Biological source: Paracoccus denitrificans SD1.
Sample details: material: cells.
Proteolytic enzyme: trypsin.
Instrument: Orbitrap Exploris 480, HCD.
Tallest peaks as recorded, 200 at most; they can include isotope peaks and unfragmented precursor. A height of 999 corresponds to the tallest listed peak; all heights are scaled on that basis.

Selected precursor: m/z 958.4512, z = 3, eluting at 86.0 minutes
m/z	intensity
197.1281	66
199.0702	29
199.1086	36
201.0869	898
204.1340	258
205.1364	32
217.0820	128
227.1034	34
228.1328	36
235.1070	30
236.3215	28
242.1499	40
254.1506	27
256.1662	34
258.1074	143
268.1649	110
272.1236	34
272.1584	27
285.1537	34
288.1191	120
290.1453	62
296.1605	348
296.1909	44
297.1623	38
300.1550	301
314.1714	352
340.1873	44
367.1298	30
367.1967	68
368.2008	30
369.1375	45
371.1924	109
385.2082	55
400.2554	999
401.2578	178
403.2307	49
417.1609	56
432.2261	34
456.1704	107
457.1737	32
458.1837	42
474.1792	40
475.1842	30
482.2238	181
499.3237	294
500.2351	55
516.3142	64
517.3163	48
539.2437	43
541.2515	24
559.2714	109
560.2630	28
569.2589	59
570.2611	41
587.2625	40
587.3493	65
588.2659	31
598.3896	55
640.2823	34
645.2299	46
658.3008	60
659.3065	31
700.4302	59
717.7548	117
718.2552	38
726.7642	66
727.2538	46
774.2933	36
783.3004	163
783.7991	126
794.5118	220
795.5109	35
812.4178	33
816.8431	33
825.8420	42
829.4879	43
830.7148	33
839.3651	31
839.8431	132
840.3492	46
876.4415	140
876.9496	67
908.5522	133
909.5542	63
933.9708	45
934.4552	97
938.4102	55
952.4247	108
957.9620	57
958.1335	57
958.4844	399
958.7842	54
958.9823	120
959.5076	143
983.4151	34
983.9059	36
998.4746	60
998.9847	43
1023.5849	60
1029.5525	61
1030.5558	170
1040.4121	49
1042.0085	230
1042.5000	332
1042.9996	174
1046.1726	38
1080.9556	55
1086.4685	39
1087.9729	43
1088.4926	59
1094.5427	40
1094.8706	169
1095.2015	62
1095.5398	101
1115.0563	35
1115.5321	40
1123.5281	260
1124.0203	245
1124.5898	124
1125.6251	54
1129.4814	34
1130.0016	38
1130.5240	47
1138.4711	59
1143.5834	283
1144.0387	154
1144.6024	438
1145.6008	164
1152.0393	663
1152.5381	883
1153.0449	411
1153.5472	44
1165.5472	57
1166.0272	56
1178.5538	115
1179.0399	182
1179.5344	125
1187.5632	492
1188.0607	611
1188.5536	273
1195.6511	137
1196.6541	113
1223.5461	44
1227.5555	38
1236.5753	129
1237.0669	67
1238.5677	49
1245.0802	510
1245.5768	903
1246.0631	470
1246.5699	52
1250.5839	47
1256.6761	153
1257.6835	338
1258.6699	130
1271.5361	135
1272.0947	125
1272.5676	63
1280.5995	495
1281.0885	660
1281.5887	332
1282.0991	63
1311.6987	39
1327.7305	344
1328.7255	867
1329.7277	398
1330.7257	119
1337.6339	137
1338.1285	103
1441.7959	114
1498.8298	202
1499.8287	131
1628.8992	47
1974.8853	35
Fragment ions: 204.1340 y2 | 400.2554 y4 | 499.3237 y5 | 598.3896 y6 | 794.5118 y8 | 908.5522 y9 | 1023.5849 y10 | 876.4415 y16(2+) | 933.9708 y17(2+) | 998.4746 y18(2+) | 1042.0085 y19(2+) | 1123.5281 y20(2+) | 1152.0393 y21(2+) | 1187.5632 y22(2+) | 1245.0802 y23(2+) | 1280.5995 y24(2+) | 201.0869 b2 | 314.1714 b3 | 385.2082 b4 | 500.2351 b5 | 1178.5538 y22-H2O(2+) | 1179.0399 y22-NH3(2+) | 1236.5753 y23-NH3(2+) | 296.1605 b3-H2O | 367.1967 b4-H2O | 482.2238 b5-H2O | 197.1281 int. PV | 199.0702 int. SE-H2O | 217.0820 int. SE | 254.1506 int. PVG | 256.1662 int. ALA | 258.1074 int. ADA | 288.1191 int. ATD | 300.1550 int. LAD | 371.1924 int. ALAD | 205.1364 y2 iso1 | 297.1623 b3-H2O iso1 | 368.2008 b4-H2O iso1 | 401.2578 y4 iso1 | 795.5109 y8 iso1 | 876.9496 y16(2+) iso1 | 909.5542 y9 iso1 | 998.9847 y18(2+) iso1 | 1124.0203 y20(2+) iso1 | 1152.5381 y21(2+) iso1 | 1153.0449 y21(2+) iso2 | 1153.5472 y21(2+) iso3 | 1179.5344 y22-NH3(2+) iso1 | 1188.0607 y22(2+) iso1 | 1188.5536 y22(2+) iso2 | 1237.0669 y23-NH3(2+) iso1 | 1245.5768 y23(2+) iso1
What it could be: {"EALADAGYSEDEYLLATDNPVVVPVGK plus a calcium ion in place of two protons (+37.947 Da), site not determined": "fairly confident"}
Observed mass: 2872.332 Da